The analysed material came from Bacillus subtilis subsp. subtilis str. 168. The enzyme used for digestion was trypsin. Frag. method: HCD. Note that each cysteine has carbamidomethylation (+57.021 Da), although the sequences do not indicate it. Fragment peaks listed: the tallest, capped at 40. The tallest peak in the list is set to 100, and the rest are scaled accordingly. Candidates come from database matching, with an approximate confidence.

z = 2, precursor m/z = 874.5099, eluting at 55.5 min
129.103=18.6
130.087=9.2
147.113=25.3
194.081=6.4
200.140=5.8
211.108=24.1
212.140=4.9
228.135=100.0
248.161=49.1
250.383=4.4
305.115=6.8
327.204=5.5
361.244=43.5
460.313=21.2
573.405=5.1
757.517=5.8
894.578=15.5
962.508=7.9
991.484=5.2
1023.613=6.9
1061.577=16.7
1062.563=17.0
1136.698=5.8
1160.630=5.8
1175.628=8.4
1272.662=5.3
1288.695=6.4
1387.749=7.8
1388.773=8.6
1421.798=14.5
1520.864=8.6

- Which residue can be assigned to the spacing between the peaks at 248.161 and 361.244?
  Taking the difference yields 113.083, in agreement with leucine or isoleucine (L/I), residue mass 113.084.

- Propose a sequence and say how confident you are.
  VQVGNNLEHALLVLTK (99%)

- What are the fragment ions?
  147.113 → y1+ +K
248.161 → y2+ +T
361.244 → y3+ +L
460.313 → y4+ +V
573.405 → y5+ +L
757.517 → y7+ +AL
894.578 → y8+ +H
1023.613 → y9+ +E
1136.698 → y10+ +L
1421.798 → y13+ +GNN
1520.864 → y14+ +V
228.135 → b2+ +VQ
327.204 → b3+ +V
991.484 → b9+
1175.628 → b11+ +AL
1288.695 → b12+ +L
1387.749 → b13+ +V
129.103 → y1-H2O+
130.087 → y1-NH3+
211.108 → b2-NH3+
200.140 → a2+

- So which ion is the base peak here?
  The signal at m/z 228.135 corresponds to b2+, namely the first 2 residues (VQ), charge 1+.

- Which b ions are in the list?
  b2, b3, b9, b11, b12 and b13.

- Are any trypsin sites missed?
  No, none.

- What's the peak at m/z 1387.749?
  m/z 1387.749 corresponds to b13+, i.e. the first 13 residues (VQVGNNLEHALLV), charge 1+.